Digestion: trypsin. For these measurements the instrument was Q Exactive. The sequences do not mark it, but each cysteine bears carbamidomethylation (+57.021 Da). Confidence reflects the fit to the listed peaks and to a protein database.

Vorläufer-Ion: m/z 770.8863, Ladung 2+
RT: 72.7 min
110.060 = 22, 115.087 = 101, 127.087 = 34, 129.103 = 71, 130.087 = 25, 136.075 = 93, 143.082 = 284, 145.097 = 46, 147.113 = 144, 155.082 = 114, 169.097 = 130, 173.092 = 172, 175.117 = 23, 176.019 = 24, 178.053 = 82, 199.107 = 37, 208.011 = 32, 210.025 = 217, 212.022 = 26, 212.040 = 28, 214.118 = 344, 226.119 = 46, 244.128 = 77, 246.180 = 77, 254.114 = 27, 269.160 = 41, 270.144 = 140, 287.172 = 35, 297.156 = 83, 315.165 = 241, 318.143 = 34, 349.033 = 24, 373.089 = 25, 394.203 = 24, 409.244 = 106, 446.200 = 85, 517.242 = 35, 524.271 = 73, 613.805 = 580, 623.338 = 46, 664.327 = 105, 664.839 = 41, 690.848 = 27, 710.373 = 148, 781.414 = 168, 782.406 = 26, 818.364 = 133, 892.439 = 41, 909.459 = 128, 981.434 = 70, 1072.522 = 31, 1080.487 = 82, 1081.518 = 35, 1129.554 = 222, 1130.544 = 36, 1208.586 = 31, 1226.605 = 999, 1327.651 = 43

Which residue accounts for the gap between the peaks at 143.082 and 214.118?
The observed gap, 71.036, agrees with the residue mass of alanine (A), 71.037.

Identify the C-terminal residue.
The residue is lysine (K).

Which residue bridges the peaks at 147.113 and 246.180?
The gap is 99.067, which matches valine (V), residue mass 99.068.

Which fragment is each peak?
115.087 (a2) | 127.087 (internal PG-CO) | 129.103 (y1-H2O) | 130.087 (y1-NH3) | 136.075 (Y immonium) | 143.082 (b2) | 145.097 (internal AT-CO) | 147.113 (y1) | 155.082 (internal PG) | 173.092 (internal AT) | 199.107 (internal TP) | 214.118 (b3) | 226.119 (internal AAT-H2O) | 244.128 (internal AAT) | 246.180 (y2) | 270.144 (internal ATP) | 287.172 (a4) | 297.156 (b4-H2O) | 315.165 (b4) | 318.143 (internal PGY) | 394.203 (b5-H2O) | 409.244 (y3) | 446.200 (internal PGYQ) | 517.242 (internal PGYQA) | 524.271 (y4) | 613.805 (y11 2+) | 623.338 (y5) | 664.327 (y12 2+) | 690.848 (y13-H2O 2+) | 710.373 (y6) | 781.414 (y7) | 892.439 (y8-NH3) | 909.459 (y8) | 1072.522 (y9) | 1129.554 (y10) | 1208.586 (y11-H2O) | 1226.605 (y11) | 1327.651 (y12)

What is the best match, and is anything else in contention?
AAATPGYQASVDYVK
Probability: 99%

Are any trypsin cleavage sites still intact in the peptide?
No missed cleavages.

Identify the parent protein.
Aminopeptidase (lap, Q9HZQ8), residues 86 to 100.